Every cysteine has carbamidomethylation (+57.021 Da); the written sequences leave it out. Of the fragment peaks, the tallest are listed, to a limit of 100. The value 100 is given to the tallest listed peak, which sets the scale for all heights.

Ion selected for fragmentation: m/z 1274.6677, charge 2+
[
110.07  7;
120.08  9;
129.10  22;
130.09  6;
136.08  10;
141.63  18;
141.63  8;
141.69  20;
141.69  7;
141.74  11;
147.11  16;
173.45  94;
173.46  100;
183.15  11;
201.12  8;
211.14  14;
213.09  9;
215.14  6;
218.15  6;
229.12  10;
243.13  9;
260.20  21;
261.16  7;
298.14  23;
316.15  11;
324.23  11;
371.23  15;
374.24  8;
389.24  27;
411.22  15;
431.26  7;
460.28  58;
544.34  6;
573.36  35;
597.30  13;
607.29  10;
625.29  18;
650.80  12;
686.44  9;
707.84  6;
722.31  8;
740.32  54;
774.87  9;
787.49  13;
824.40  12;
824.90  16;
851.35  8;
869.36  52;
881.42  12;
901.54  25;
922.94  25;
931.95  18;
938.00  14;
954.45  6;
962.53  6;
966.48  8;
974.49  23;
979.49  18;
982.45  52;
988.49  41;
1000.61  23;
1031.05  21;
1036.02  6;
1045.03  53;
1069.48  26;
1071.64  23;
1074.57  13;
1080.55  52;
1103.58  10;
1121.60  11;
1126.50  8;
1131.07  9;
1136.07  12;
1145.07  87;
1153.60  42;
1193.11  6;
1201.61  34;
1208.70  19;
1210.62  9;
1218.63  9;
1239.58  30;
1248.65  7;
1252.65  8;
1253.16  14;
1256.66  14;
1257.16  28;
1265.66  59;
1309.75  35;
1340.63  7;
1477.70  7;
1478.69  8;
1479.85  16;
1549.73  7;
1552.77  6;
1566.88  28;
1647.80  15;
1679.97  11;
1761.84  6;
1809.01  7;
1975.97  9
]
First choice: IETGSHDEISGITHAVNTLLAELK
Conf.: 0.99
Mods: none
Monoisotopic mass: 2547.3180 Da
Mass error: +1.1 ppm
Source protein: Methyl-accepting chemotaxis protein (SMUL_0810, A0AA86DXJ5)
Position in protein: 231-254
Organism: Sulfurospirillum multivorans
Neutral mass: 2547.321 Da
Peak identities: 147.11 y1; 260.20 y2; 389.24 y3; 460.28 y4; 573.36 y5; 686.44 y6; 787.49 y7; 901.54 y8; 1000.61 y9; 1071.64 y10; 1208.70 y11; 1309.75 y12; 1479.85 y14; 1566.88 y15; 1679.97 y16; 1809.01 y17; 962.53 y18(2+); 1031.05 y19(2+); 1074.57 y20(2+); 1153.60 y22(2+); 243.13 b2; 625.29 b6; 740.32 b7; 869.36 b8; 982.45 b9; 1069.48 b10; 1126.50 b11; 1239.58 b12; 1340.63 b13; 1477.70 b14; 774.87 b15(2+); 1647.80 b16; 824.40 b16(2+); 1761.84 b17; 881.42 b17(2+); 931.95 b18(2+); 1975.97 b19; 988.49 b19(2+); 1045.03 b20(2+); 1080.55 b21(2+); 1145.07 b22(2+); 1201.61 b23(2+); 129.10 y1-18; 130.09 y1-17; 371.23 y3-18; 607.29 b6-18; 722.31 b7-18; 851.35 b8-18; 922.94 b18-18(2+); 979.49 b19-18(2+); 1036.02 b20-18(2+); 1136.07 b22-18(2+); 1193.11 b23-17(2+); 215.14 a2; 597.30 a6; 954.45 a9; 1265.66 prec-18(2+); 201.12 int(IS); 110.07 imm H; 824.90 b16(2+) M+1; 1478.69 b14 M+1

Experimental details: The study's record names Sulfurospirillum multivorans and Sulfurospirillum cavolei NBRC 109482. Conditions of this sample: material: cells; extract: crude extract, short SDS gel cleanup. Cleavage enzyme: trypsin. Peptides were fragmented with HCD and the spectra were recorded on Orbitrap Fusion.